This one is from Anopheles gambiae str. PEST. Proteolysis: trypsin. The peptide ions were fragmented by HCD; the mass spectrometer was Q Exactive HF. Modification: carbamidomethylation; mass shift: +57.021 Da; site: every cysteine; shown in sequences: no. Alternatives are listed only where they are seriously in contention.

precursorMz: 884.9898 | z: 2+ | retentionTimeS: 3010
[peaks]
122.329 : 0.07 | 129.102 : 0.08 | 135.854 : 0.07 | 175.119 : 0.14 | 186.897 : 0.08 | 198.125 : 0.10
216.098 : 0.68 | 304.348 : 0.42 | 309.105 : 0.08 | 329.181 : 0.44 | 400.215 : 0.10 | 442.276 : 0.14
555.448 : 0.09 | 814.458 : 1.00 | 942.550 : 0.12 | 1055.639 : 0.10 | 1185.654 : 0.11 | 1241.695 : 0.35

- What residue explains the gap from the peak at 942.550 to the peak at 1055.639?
  Gap of 113.089 observed, consistent with residue mass 113.084 for leucine or isoleucine (L/I).

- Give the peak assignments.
  175.119 -> y1, 442.276 -> y4, 814.458 -> y7, 942.550 -> y8, 1055.639 -> y9, 1241.695 -> y11, 216.098 -> b2, 329.181 -> b3, 400.215 -> b4

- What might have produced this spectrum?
  SQLAQGELKPFQPAVR, probability 0.99

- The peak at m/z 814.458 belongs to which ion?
  The signal at m/z 814.458 is annotated y7: the last 7 residues (PFQPAVR), charge 1+.